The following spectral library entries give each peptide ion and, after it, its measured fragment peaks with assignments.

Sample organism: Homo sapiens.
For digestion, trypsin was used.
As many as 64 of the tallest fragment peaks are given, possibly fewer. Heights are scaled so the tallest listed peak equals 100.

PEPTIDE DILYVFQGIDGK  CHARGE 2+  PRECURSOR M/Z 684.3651
201.09 (int. 9)
201.12 (int. 22) [a2]
229.12 (int. 16) [b2]
243.06 (int. 9)
249.16 (int. 17)
266.13 (int. 7)
319.16 (int. 11) [y3]
341.63 (int. 8)
342.20 (int. 36) [b3]
364.70 (int. 9)
366.10 (int. 8)
378.16 (int. 8)
396.19 (int. 7)
415.19 (int. 7)
418.25 (int. 9)
420.23 (int. 8)
446.23 (int. 15)
468.68 (int. 8)
471.24 (int. 9)
474.28 (int. 9)
474.29 (int. 7)
477.72 (int. 11)
489.26 (int. 33) [y5]
492.24 (int. 14)
505.26 (int. 21) [b4]
545.33 (int. 8)
552.76 (int. 8)
559.31 (int. 8)
561.27 (int. 9)
561.83 (int. 9)
565.70 (int. 8)
569.30 (int. 9)
578.78 (int. 11)
582.31 (int. 10)
586.76 (int. 7)
595.28 (int. 7)
600.29 (int. 21) [y6-NH3]
601.30 (int. 17)
604.35 (int. 11)
615.31 (int. 9)
617.32 (int. 9) [y6]
617.33 (int. 11)
618.33 (int. 9) [y11-NH3^2+]
630.35 (int. 8)
651.26 (int. 8)
651.34 (int. 9)
676.84 (int. 7)
703.44 (int. 14)
722.37 (int. 8)
729.35 (int. 10)
764.39 (int. 100) [y7]
831.50 (int. 12)
854.46 (int. 7)
863.46 (int. 93) [y8]
872.54 (int. 9)
978.56 (int. 13)
979.52 (int. 8)
997.99 (int. 9)
1007.52 (int. 10)
1009.50 (int. 8) [y9-NH3]
1026.53 (int. 65) [y9]
1027.53 (int. 70) [y9 isotope]
1053.61 (int. 7)
1139.60 (int. 38) [y10]
Reliability: 99%

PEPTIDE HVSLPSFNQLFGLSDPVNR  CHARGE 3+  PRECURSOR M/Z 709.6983
237.13 (int. 5)
370.14 (int. 7)
419.24 (int. 18) [b4-H2O]
421.20 (int. 6)
432.72 (int. 7) [b8-H2O^2+]
437.25 (int. 25) [b4]
438.25 (int. 6)
439.59 (int. 5)
441.45 (int. 7)
441.73 (int. 8) [b8^2+]
442.23 (int. 9) [b8^2+ isotope]
446.20 (int. 7)
450.24 (int. 5)
476.35 (int. 6)
485.28 (int. 69) [y4]
502.76 (int. 15) [y9^2+]
505.76 (int. 45) [b9^2+]
528.24 (int. 6)
531.26 (int. 9)
554.28 (int. 10)
562.30 (int. 46) [b10^2+]
574.26 (int. 8) [int(PSFNQ)]
577.27 (int. 6)
578.16 (int. 7)
579.28 (int. 5)
583.28 (int. 7) [y5-NH3]
589.27 (int. 5)
591.91 (int. 6)
599.74 (int. 6)
600.31 (int. 27) [y5]
603.04 (int. 7)
603.32 (int. 8)
621.33 (int. 19) [b6]
626.83 (int. 7) [b11-H2O^2+]
627.83 (int. 10)
633.86 (int. 5)
635.83 (int. 8) [b11^2+]
655.33 (int. 9)
664.34 (int. 16) [b12^2+]
670.31 (int. 6)
675.33 (int. 5)
687.34 (int. 99) [y6]
687.46 (int. 6)
687.98 (int. 5)
698.63 (int. 5)
721.40 (int. 6)
726.35 (int. 5)
750.39 (int. 9) [b7-H2O]
768.39 (int. 12)
769.41 (int. 5)
800.43 (int. 26) [y7]
804.39 (int. 5)
835.02 (int. 5)
857.45 (int. 100) [y8]
882.44 (int. 20) [b8]
946.49 (int. 6)
1004.51 (int. 78) [y9]
1010.51 (int. 30) [b9]
1011.52 (int. 6)
1117.60 (int. 11) [y10]
1118.59 (int. 5)
1123.59 (int. 17) [b10]
1124.58 (int. 12)
1327.67 (int. 7) [b12]
Reliability: 99%